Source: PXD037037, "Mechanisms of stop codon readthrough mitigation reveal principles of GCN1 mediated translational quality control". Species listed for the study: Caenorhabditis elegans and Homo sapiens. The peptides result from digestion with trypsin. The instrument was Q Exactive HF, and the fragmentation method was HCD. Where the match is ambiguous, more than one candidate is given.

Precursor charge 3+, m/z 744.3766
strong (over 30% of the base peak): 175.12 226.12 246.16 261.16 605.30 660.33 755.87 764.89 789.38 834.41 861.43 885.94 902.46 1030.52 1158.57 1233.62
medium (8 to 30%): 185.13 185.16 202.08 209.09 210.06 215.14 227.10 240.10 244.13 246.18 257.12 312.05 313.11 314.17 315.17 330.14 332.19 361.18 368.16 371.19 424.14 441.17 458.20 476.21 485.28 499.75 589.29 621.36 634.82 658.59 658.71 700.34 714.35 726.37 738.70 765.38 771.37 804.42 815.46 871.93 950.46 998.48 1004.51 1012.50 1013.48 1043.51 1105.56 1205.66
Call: GRLYDQTLGTQHGTIEEANK (prob. 99%)
Modified residues: none
Molecular formula: C94H151N29O34
Calculated mass: 2230.0978 Da
Error: +4.5 ppm
Intensity explained: 32%
Observed mass: 2230.108 Da
Peaks accounted for: 1233.62 b11, 605.30 b5, 764.89 b14++, 885.94 b16++, 261.16 y2, 834.41 b7, 755.87 b14-H2O++, 861.43 y8, 998.48 y9, 950.46 b17++, 738.70 prec-NH3+++, 499.75 y9++, 244.13 y2-NH3, 332.19 y3, 1004.51 b9, 315.17 y3-NH3, 714.35 b13++, 804.42 y7, 1105.56 b10
Probably mixed in: SNQQQIEALDDAR, 2+, precursor 744.36. Ions: 175.12 y1, 202.08 b2, 246.16 y2, 330.14 b3, 361.18 y3, 458.20 b4, 476.21 y4, 589.29 y5, 660.33 y6, 789.38 y7, 902.46 y8, 1012.50 b9, 1030.52 y9, 1158.57 y10